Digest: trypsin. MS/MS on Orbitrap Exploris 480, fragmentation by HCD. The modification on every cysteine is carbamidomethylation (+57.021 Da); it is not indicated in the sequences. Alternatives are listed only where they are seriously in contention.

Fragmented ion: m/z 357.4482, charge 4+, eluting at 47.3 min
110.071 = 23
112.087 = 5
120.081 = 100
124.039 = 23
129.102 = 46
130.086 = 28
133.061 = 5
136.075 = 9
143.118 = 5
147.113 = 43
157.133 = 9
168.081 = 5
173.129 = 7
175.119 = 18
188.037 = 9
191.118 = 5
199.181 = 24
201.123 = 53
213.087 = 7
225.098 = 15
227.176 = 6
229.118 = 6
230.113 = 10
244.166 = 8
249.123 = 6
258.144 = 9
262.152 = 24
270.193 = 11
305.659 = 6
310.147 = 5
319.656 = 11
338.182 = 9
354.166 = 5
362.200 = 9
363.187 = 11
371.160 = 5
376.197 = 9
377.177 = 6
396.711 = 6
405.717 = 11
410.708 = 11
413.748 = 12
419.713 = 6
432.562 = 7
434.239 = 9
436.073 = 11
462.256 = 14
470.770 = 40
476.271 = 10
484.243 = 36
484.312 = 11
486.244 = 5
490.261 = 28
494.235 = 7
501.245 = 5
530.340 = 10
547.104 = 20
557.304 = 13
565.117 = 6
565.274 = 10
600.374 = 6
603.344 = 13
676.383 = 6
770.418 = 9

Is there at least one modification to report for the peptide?
Nope.

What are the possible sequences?
LSHIYHSILSEK 0.99

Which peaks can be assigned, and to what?
110.071 (imm(H)), 129.102 (y1-H2O), 130.086 (y1-NH3), 136.075 (imm(Y)), 147.113 (y1), 173.129 (a2), 201.123 (b2), 258.144 (y2-H2O), 338.182 (b3), 363.187 (y3), 376.197 (b6++), 410.708 (b7-H2O++), 419.713 (b7++), 476.271 (y4), 501.245 (SHIY internal), 676.383 (y6)

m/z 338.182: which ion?
Peak m/z 338.182 -> b3: the first 3 residues (LSH), charge 1+.

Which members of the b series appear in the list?
b2, b3, b6 and b7.

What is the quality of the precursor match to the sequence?
Calculated m/z: 357.4477; error: +1.5 ppm.